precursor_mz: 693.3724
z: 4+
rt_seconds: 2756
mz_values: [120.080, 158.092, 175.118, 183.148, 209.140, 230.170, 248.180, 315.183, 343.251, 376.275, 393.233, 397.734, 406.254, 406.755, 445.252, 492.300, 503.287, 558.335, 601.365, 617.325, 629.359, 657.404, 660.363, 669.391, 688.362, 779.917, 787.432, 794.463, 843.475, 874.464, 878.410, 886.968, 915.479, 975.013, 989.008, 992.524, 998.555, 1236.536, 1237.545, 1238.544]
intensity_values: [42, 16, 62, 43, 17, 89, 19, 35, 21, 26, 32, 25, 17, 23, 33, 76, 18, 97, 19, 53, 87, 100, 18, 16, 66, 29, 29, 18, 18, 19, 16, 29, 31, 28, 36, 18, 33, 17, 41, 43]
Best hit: (+229.16)-IC(+57.02)NAVSPDK(+229.16)DVDGFHVINVGR (0.99)
Molecular formula: C115[13C]8H198N32[15N]2O36S
Calculated monoisotopic mass: 2769.4638 Da
Share of listed intensity explained: 59%
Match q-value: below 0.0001
Protein match: Bifunctional methylenetetrahydrofolate dehydrogenase/cyclohydrolase, mitochondrial (MTHFD2, P13995)
Species: Homo sapiens
Order taken from the database: P7-D10, V11-D12, N18-G20
What each peak is:
imm F 120.080
y1-NH3 158.092
y1 175.118
intact tag 230.170
b1 343.251
y7 2+ 397.734
y4 445.252
b2 503.287
y5 558.335
b3 617.325
y6 657.404
b4 688.362
b10 2+ 779.917
b5 787.432
y7 794.463
b6 874.464
b12 2+ 886.968
b13 2+ 915.479
b14 2+ 989.008
y16 2+ 992.524
y9 998.555

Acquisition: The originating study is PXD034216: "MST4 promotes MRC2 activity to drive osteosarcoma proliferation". Organism: Homo sapiens. Experimental condition: strain: SaOS-2; material: osteosarcoma cells; tmt mix: MST4 overexpression and empty vector control, three replicates each. Digest: trypsin. Fragmentation: HCD; instrument: Orbitrap Fusion.